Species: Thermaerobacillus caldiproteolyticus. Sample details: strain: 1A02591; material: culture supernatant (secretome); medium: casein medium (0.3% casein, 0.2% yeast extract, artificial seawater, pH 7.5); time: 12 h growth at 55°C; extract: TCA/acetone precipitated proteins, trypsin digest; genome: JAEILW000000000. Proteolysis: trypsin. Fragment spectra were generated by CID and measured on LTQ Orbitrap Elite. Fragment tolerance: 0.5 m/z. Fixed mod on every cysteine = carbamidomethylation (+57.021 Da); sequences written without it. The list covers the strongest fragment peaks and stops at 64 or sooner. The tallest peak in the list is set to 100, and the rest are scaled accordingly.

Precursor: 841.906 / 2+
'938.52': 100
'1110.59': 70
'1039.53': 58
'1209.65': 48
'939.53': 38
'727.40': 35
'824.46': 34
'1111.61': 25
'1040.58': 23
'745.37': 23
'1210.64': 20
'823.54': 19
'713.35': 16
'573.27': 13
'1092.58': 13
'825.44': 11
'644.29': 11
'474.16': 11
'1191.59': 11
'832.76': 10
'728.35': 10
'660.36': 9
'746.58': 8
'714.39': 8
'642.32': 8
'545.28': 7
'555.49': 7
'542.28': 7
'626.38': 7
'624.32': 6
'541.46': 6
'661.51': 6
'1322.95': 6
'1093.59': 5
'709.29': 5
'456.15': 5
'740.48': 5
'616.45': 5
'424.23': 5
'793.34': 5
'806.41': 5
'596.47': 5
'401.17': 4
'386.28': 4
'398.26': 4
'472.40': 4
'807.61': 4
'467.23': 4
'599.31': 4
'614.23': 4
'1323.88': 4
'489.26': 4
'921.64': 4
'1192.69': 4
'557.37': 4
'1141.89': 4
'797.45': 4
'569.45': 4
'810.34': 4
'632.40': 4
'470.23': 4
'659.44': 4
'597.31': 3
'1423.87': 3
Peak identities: y3 at 424.23, b5-H2O at 456.15, b5 at 474.16, a6 at 545.28, b6 at 573.27, a7 at 616.45, b7-H2O at 626.38, b7 at 644.29, y14^2 or b8-H2O at 727.40, y7 at 740.48, b8 at 745.37, b9-H2O at 824.46, b9-H2O iso1 at 825.44, precursor-H2O^2 at 832.76, y9 at 938.52, y9 iso1 at 939.53, y10 at 1039.53, y10 iso1 at 1040.58, y11-H2O at 1092.58, y11 at 1110.59, y11 iso1 at 1111.61, y12-H2O at 1191.59, y12 at 1209.65, y12 iso1 at 1210.64
Peptide: GDGMIVATPTGSTAYNK, near certain
Chemical formula: C71H115N19O26S
Theoretical neutral mass: 1681.7981 Da
Explained intensity: 72%
Cleavages seen: 6 of 16
From protein: NAD kinase (nadK, A0A7W0BZ75)
Residues: 154-170
Organism: Thermaerobacillus caldiproteolyticus
Neutral mass: 1681.797 Da
Order taken from the database: G1-I5, P9-T10, G11-A14, Y15-K17